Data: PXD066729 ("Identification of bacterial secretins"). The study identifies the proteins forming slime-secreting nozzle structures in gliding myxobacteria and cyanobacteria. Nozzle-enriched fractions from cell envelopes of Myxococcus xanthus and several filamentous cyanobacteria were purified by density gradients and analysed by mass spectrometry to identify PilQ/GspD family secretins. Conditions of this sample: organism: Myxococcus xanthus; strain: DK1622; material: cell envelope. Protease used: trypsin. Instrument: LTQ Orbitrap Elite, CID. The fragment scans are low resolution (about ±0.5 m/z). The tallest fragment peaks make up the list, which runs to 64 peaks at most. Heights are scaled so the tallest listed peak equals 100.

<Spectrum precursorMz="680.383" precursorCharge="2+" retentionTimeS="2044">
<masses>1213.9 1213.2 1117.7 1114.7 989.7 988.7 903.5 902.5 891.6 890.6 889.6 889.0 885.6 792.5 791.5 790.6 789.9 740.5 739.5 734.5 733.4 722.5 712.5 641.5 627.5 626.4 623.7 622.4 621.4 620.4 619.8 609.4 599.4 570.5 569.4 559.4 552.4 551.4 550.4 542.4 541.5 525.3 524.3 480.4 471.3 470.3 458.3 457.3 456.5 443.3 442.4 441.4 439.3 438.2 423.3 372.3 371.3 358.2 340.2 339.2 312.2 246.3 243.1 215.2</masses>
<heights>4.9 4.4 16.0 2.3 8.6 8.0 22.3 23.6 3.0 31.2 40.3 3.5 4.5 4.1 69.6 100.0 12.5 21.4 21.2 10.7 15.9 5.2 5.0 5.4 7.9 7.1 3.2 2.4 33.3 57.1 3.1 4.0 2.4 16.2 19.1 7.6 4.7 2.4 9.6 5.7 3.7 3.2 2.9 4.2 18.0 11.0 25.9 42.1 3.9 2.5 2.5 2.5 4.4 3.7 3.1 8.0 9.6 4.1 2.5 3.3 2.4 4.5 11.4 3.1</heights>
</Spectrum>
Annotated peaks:
215.2 a2
243.1 b2
246.3 y2
439.3 y4-H2O
443.3 a4
457.3 y4
471.3 b4
542.4 a5
552.4 b5-H2O
559.4 y10++
599.4 a6
609.4 b6-H2O
620.4 y5
627.5 b6
712.5 a7
722.5 b7-H2O
733.4 y6
740.5 b7
790.6 y7
885.6 b8-H2O
889.6 y8
903.5 b8
988.7 y9
1114.7 b10
1117.7 y10
Candidates, best first:
* IEQ(+0.98)VVGLYPNVK - favoured, 80%
* IEQVVGLYPN(+0.98)VK - outside chance, 15%
Same sequence; the site is what is uncertain.
Precursor neutral mass: 1358.751 Da